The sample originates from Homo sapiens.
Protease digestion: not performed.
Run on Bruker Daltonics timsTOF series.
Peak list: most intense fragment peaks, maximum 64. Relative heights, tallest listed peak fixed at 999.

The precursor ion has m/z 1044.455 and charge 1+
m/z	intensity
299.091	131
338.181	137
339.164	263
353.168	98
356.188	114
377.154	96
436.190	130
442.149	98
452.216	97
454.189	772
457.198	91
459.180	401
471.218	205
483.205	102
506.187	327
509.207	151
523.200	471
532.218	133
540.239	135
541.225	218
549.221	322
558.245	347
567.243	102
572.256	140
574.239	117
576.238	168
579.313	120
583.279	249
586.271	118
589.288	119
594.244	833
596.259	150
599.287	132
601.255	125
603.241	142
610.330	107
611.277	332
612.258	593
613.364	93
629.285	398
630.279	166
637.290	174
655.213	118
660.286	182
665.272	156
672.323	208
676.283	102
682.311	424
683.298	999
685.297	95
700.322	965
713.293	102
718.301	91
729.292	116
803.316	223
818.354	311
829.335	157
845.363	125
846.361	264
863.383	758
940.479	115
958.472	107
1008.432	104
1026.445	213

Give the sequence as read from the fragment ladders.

Since the precursor at m/z 1044.455 has charge 1+, its neutral mass is 1043.448 Da.

b-ion ladder, read starting at the N-terminus, from a single proton (1.007):
b ion 356.188: +355.181 = residues not identified by this step
b ion 471.218: +115.030 = D
b ion 558.245: +87.027 = S
b ion 629.285: +71.040 = A
b ion 700.322: +71.037 = A
b ion 863.383: +163.061 = Y
From the last b ion to the whole peptide (MH+, less water): 163.06 = Y

The steps fix <gap 355.181>DSAAYY, where a mass stands for residues that they leave open.

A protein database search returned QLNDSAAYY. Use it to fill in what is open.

- QLN: calculated 355.186, observed 355.181
Total: 1043.456 Da calculated, 1043.448 Da from the precursor.

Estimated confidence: very strong
Peak assignments: 356.19 [b3], 454.19 [b4-NH3], 471.22 [b4], 540.24 [b5-H2O], 541.23 [b5-NH3], 558.25 [b5], 574.24 [y5], 611.28 [b6-H2O], 612.26 [b6-NH3], 629.29 [b6], 630.28 [b6 13C], 672.32 [a7], 682.31 [b7-H2O], 683.30 [b7-NH3], 700.32 [b7], 803.32 [y7], 845.36 [b8-H2O], 846.36 [b8-NH3], 863.38 [b8], 1026.45 [parent-H2O]